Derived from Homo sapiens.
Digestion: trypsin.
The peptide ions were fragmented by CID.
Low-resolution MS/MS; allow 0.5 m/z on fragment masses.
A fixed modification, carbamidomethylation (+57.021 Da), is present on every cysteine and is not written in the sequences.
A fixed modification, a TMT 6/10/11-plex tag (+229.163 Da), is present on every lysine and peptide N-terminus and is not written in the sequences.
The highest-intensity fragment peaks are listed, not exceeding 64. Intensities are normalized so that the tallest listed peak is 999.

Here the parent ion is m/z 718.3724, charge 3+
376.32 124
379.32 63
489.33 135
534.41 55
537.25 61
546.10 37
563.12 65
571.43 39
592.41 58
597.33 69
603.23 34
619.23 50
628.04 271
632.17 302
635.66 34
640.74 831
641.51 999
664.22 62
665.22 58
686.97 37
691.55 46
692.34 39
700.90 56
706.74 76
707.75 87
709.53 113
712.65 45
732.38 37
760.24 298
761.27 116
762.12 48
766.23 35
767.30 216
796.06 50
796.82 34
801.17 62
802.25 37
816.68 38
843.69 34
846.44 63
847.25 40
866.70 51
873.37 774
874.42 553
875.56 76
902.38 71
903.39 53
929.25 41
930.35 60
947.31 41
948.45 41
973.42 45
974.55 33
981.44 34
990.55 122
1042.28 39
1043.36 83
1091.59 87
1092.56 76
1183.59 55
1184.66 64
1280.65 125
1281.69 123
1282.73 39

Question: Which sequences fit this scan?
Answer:
  GYFYIPPLATHTICDR | 0.99

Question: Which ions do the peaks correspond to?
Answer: y4 = 563.12, y5 = 664.22, y6 = 801.17, y7 = 902.38, y8 = 973.42, y10 = 1183.59, y10^2 = 592.41, y11 = 1280.65, y11^2 = 640.74, b3 = 597.33, b4 = 760.24, b5 = 873.37, b12^2 = 796.06, b4 isotope = 761.27, y6 isotope = 802.25, b5 isotope = 874.42, y7 isotope = 903.39, y8 isotope = 974.55, y11 isotope = 1281.69

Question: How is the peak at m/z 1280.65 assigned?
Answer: The signal at m/z 1280.65 corresponds to y11, namely the last 11 residues (PPLATHTICDR), charge 1+.

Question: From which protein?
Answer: Membrane cofactor protein (CD46, P15529), residues 67 to 82.

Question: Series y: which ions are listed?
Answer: y4, y5, y6, y7, y8, y10 and y11.

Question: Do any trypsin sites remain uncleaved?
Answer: None were missed.